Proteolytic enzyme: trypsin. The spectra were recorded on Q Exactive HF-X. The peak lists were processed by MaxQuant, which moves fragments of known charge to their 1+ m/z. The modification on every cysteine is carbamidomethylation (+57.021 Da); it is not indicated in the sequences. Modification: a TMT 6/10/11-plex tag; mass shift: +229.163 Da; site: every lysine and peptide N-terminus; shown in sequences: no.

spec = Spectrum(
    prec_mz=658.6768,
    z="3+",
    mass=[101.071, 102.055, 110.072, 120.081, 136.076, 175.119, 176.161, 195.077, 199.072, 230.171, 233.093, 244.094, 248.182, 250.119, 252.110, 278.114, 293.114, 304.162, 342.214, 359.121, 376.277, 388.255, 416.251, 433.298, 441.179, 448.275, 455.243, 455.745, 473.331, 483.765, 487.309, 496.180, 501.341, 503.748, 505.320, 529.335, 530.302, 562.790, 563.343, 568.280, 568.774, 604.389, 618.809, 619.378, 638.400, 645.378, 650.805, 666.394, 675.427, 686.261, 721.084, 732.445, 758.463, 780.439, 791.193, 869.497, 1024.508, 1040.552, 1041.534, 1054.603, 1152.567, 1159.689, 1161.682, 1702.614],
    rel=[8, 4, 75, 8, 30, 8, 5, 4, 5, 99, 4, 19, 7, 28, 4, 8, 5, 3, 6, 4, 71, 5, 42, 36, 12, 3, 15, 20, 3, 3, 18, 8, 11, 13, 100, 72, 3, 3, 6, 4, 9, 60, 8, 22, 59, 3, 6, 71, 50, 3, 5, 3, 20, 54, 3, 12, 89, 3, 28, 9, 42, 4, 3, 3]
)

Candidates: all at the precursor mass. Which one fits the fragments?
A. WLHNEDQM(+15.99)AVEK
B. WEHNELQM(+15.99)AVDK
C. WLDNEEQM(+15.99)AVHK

Final answer: A, WLHNEDQM(+15.99)AVEK. b and y ions with a match: 11 for A, 2 for B and 3 for C.

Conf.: 99%
Interpreted peaks: y2+ 505.320; whole tag 230.171; b6+ 1024.508; imm(H) 110.072; b2+ 529.335; b3+ 666.394; y1+ 376.277; y3+ 604.389; a3+ 638.400; b4+ 780.439; y4+ 675.427; b1+ 416.251; b7+ 1152.567; y5-CH4SO+ 758.463; NE internal 244.094; y2-H2O+ 487.309; b5++ 455.243; b6-H2O++ 503.748; a2+ 501.341; imm(Q) 101.071; HNED internal 496.180; a1+ 388.255; NED internal 359.121; HN internal 252.110; imm(E) 102.055